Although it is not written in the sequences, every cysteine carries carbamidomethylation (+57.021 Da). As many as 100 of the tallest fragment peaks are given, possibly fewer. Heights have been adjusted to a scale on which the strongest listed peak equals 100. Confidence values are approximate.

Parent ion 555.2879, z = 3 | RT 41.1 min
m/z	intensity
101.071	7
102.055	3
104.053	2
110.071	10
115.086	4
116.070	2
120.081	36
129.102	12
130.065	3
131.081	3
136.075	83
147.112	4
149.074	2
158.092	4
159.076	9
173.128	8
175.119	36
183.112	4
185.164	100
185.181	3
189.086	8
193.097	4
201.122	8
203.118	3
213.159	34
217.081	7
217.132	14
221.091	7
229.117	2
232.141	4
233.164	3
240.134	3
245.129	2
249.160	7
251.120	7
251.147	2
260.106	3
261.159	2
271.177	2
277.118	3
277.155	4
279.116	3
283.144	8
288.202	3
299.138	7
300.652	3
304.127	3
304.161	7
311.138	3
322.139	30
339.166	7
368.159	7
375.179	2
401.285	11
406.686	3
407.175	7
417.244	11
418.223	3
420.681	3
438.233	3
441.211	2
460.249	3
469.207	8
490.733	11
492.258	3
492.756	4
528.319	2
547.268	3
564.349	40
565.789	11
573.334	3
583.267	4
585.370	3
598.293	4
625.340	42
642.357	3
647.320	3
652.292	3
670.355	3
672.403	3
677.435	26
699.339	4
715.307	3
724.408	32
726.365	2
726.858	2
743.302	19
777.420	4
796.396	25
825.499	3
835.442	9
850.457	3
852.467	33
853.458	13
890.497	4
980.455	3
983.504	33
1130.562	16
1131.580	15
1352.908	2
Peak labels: y1 = 175.119, y2 = 304.161, y3 = 417.244, y5 = 625.340, y6 = 724.408, y7 = 852.467, y8 = 983.504, y8++ = 492.258, y9++ = 565.789, y10++ = 647.320, b2 = 213.159, y1-NH3 = 158.092, y7-NH3 = 835.442, y7-NH3++ = 418.223, a2 = 185.164, int(TG-CO) = 131.081, int(TG) = 159.076, int(VT-CO) = 173.128, int(VT-H2O) = 183.112, int(GY-CO) = 193.097, int(VT) = 201.122, int(GY) = 221.091, int(FM-CO) = 251.120, int(MQ) = 260.106, int(FM) = 279.116, int(YF-CO) = 283.144, int(TGY-H2O) = 304.127, int(YF) = 311.138, int(TGY) = 322.139, int(GYF) = 368.159, int(FMQ) = 407.175, int(TGYF) = 469.207, Imm-Q = 101.071, Imm-E = 102.055, Imm-M = 104.053, Imm-H = 110.071, Imm-F = 120.081, Imm-Y = 136.075, y8++ isotope = 492.756
Proposed peptide: LVTGYFMQVAHLER
Certainty: 0.90
Calculated monoisotopic mass: 1662.8552 Da
Precursor error: -8.0 ppm
Intensity explained: 63%
Bond coverage: 10 of 13
From protein: ATP-dependent RNA helicase DHX15 (DHX15, O43143)
Location: 693-706

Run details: The biological material was derived from Homo sapiens. Recorded for this sample: run type: fraction series; strain: MHCC97H; material: cells; health: hepatocellular carcinoma; method: Q Exactive, data-dependent LC-MS/MS. Tandem mass spectra were obtained by HCD.